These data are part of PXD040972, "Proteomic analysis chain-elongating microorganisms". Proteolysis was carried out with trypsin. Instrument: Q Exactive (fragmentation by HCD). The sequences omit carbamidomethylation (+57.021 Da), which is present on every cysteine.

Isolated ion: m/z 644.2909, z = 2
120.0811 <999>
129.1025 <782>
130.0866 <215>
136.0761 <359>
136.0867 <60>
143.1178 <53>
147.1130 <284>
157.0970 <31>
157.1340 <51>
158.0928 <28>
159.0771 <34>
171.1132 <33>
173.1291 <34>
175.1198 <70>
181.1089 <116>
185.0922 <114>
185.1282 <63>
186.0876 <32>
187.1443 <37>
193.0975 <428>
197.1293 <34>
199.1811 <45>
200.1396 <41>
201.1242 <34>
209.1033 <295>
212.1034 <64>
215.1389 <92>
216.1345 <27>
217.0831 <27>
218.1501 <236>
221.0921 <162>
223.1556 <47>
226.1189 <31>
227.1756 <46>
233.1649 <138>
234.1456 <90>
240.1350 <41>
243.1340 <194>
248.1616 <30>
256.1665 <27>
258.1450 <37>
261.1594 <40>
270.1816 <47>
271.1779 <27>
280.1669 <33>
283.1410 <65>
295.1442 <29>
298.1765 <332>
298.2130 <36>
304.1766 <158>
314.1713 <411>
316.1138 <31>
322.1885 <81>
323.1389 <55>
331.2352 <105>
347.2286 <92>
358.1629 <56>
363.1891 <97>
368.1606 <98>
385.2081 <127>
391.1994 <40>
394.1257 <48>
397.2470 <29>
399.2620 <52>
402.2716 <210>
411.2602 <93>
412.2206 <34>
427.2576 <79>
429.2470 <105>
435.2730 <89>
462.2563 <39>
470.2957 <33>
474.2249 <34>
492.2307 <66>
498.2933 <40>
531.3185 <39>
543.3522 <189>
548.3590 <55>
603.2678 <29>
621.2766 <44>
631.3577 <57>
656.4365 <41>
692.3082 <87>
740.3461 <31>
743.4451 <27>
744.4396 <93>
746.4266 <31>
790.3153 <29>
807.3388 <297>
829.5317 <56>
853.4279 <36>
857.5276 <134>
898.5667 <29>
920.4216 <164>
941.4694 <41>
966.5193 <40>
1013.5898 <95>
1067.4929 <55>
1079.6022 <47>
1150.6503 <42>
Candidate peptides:
#1 GYFLN(deam)AEESEK [0.99]
Modified residues: deamidation on N5
Chemical formula: C57H82N12O22
Precursor mass error: +0.5 ppm
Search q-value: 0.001
Peaks accounted for: imm. F at 120.0811, y1-H2O at 129.1025, a2 at 193.0975, imm. Y at 136.0761, y7 at 807.3388, y1 at 147.1130, y1-NH3 at 130.0866, y8 at 920.4216, b2 at 221.0921, b3 at 368.1606, y3 at 363.1891, y6 at 692.3082, y4 at 492.2307, y9 at 1067.4929, y5 at 621.2766, y2-H2O at 258.1450, y4-H2O at 474.2249, N(deam)AE internal at 316.1138, y5-H2O at 603.2678, y7-NH3 at 790.3153